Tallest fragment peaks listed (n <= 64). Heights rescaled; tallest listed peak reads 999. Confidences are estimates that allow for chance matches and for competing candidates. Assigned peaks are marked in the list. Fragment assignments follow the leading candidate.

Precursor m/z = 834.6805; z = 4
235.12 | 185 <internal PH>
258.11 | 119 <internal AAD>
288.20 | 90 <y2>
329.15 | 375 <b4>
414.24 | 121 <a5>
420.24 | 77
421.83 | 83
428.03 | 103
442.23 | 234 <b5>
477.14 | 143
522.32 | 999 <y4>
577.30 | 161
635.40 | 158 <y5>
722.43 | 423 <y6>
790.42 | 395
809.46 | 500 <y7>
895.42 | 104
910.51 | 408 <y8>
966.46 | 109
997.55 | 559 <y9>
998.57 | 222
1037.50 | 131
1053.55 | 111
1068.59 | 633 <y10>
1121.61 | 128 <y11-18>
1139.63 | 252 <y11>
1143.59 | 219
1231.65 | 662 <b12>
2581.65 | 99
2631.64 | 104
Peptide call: AAADLPHKDQALPPHPQSHNAAASTSSLPHLR
Estimated confidence: probable
Calculated mass: 3334.6919 Da
Precursor mass error: +0.3 ppm
Intensity explained: 74%
Backbone bonds with an ion: 12 of 31
Protein's organism: Leishmania tarentolae
Order taken from the database: A1-D4, P6-L12, P13-A21, P29-H30, L31-R32

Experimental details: Species in the dataset: Leishmania tarentolae and Trypanosoma cruzi cruzi. The protein sample was treated with trypsin for digestion. The spectra come from Q Exactive, and fragmentation was by HCD.